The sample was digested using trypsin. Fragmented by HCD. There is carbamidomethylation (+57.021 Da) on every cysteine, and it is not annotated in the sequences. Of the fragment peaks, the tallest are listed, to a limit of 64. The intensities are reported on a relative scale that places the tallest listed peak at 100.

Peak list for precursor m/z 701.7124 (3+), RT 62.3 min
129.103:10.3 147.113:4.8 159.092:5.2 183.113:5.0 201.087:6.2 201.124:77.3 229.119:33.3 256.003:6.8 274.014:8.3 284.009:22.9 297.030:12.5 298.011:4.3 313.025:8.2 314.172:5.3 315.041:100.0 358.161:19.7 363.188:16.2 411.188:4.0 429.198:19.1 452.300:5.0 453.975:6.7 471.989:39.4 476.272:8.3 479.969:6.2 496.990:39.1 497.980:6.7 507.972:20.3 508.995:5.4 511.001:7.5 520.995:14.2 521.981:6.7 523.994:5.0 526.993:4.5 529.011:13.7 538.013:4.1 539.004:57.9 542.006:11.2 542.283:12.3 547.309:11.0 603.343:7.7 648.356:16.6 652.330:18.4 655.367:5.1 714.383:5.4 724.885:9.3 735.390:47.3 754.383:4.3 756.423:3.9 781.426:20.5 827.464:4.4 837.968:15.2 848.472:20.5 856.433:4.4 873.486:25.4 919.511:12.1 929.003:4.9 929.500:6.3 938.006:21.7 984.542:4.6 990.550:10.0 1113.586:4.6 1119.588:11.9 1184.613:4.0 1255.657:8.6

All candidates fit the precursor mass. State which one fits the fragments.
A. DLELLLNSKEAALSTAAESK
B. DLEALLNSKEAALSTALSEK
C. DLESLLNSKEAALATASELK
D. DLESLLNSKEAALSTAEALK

Option B. Matching the b and y ions to the spectrum gives 6 for A, 24 for B, 8 for C and 5 for D.

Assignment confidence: confident, 99%
Fragment annotation: y1-H2O (129.103) | y1 (147.113) | int EA (201.087) | a2 (201.124) | b2 (229.119) | int LEA (314.172) | b3 (358.161) | y3 (363.188) | b4-H2O (411.188) | b4 (429.198) | y4 (476.272) | b5 (542.283) | y5 (547.309) | y6 (648.356) | b6 (655.367) | y14 2+ (724.885) | y7 (735.390) | y15 2+ (781.426) | y16 2+ (837.968) | y8 (848.472) | y17 2+ (873.486) | y9 (919.511) | y18-H2O 2+ (929.003) | y18-NH3 2+ (929.500) | y18 2+ (938.006) | b9 (984.542) | y10 (990.550) | b10 (1113.586) | y11 (1119.588) | b11 (1184.613) | b12 (1255.657)